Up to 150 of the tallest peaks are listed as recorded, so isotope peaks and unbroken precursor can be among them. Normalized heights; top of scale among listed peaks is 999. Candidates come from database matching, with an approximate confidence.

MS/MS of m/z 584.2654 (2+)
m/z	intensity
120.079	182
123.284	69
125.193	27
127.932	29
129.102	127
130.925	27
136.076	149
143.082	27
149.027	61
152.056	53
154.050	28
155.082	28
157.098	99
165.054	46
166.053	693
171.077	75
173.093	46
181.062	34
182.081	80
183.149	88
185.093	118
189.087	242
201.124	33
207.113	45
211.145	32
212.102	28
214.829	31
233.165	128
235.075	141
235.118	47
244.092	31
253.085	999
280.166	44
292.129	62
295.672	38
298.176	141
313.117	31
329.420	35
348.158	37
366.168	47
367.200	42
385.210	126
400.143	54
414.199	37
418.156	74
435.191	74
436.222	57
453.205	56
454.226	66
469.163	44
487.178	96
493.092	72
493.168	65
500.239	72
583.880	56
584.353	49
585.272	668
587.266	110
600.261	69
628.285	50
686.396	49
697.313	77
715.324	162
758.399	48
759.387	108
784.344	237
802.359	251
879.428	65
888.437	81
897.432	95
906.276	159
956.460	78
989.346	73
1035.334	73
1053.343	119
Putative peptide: SPISSDQSLSM(ox)
Chance of being right: 0.99
PTMs: oxidation on M11
Molecular formula: C46H78N12O21S
Mass error: +3.2 ppm
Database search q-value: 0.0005
Neutral mass: 1166.516 Da
Order not shown by the fragments: S1-P2, S5-D6
Peak identities: a2 157.10, y1 166.05, int. PI-CO 183.15, b2 185.09, y2-CH4SO 189.09, int. IS 201.12, int. PI 211.15, y2-H2O 235.08, int. DQ 244.09, y2 253.09, b3-H2O 280.17, b3 298.18, y3-H2O 348.16, y3 366.17, b4-H2O 367.20, b4 385.21, int. SSDQ 418.16, y4-H2O 435.19, y4 453.21, b5-H2O 454.23, int. PISSD 500.24, b6 587.27, b7-H2O 697.31, b7 715.32, b8-H2O 784.34, b8 802.36, b9-H2O 897.43

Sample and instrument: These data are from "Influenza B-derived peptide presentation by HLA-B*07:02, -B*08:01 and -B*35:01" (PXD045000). Source organism: Homo sapiens. The sample: strain: C1R.B*35:01; material: B-lymphoblastoid cells; genotype: transfected with HLA-B*35:01; treatment: uninfected; extract: HLA class I peptides immunopurified with W6/32 antibody; fraction: pool 4. Data were acquired on peptides that had not been treated with a protease. Mass spectrometer used: Q Exactive.